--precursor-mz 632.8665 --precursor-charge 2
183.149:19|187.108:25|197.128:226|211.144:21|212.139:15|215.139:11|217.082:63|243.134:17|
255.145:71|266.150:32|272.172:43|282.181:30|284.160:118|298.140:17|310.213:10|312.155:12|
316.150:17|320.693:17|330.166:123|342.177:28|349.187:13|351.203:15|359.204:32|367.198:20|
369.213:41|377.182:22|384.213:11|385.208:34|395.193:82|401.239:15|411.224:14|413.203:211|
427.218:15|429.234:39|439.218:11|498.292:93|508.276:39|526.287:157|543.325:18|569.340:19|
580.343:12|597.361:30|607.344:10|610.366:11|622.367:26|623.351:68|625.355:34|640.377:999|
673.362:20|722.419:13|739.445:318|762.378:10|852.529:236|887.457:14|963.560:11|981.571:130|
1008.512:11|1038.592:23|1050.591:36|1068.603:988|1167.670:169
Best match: PVSELVPLASPR (prob. 0.99)
Modifications: none; Theoretical neutral mass: 1263.7187 Da; Precursor error: -0.2 ppm; Share of listed intensity explained: 94%; Bonds covered: 9 of 11; Protein's organism: Chlorobaculum tepidum; Observed mass: 1263.718 Da; Cleavage: one end was not made by the enzyme; Order taken from the database: L8-A9, P11-R12
Assigned peaks:
183.149	int PL-CO
187.108	int VS
197.128	b2
211.144	int PL
215.139	int EL-CO
217.082	int SE
243.134	int EL
255.145	y2-NH3
266.150	b3-H2O
272.172	y2
282.181	int PLA
284.160	b3
298.140	int VSE-H2O
310.213	int LVP
312.155	int SEL-H2O
316.150	int VSE
320.693	y6++
330.166	int SEL
342.177	y3-NH3
359.204	y3
369.213	int PLAS
385.208	a4
395.193	b4-H2O
413.203	b4
429.234	int VSEL
498.292	a5
508.276	b5-H2O
526.287	b5
543.325	y5
597.361	a6
607.344	b6-H2O
622.367	y6-H2O
623.351	y6-NH3
625.355	b6
640.377	y6
739.445	y7
852.529	y8
963.560	y9-H2O
981.571	y9
1050.591	y10-H2O
1068.603	y10
1167.670	y11

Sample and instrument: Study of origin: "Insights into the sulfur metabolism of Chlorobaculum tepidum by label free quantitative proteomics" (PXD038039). Sample from Chlorobaculum tepidum TLS. Recorded for this sample: material: whole cell lysate; time: 40 hours post incubation. enzyme=trypsin. Fragmentation: HCD.